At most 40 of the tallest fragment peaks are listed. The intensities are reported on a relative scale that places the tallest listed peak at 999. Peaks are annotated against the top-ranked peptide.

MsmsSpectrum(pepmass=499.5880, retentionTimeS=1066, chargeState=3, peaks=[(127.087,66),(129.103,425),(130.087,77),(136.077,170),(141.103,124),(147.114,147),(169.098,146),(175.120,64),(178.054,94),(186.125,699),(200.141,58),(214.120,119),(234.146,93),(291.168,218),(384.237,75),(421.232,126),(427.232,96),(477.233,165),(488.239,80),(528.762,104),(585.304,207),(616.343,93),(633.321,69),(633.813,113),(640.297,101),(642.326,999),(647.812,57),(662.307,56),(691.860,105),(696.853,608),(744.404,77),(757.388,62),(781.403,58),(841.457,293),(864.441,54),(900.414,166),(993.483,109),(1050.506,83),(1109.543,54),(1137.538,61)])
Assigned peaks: y1-H2O = 129.103 | y1-NH3 = 130.087 | imm. Y = 136.077 | y1 = 147.114 | a2 = 186.125 | b2 = 214.120 | y2 = 234.146 | y3 = 291.168 | internal NIR = 384.237 | y5 = 477.233 | y9^2 = 528.762 | y10^2 = 585.304 | y11-H2O^2 = 633.321 | y11-NH3^2 = 633.813 | y6 = 640.297 | y11^2 = 642.326 | y12^2 = 691.860 | y8 = 900.414
Assignment: NVNIRPYYGEGSK
Match probability: 99%
Modifications: none; Elemental formula: C66H101N19O21; Calculated mass: 1495.7419 Da; Error: +0.2 ppm; Matched intensity: 62%; Cleavages seen: 10 of 12; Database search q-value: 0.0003; Observed mass: 1495.742 Da; Residues whose order the peaks leave open: P6-Y7, G9-E10

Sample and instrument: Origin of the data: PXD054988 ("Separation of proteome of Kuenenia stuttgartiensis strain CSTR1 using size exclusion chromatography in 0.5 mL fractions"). The sample originates from Candidatus Kuenenia stuttgartensis. Recorded for this sample: run type: fraction series; strain: CSTR1; material: cell extract; extract: size exclusion fraction F17 (0.5 mL); fraction: F17. Proteins were proteolysed with trypsin. Fragmentation: HCD; instrument: Orbitrap Fusion.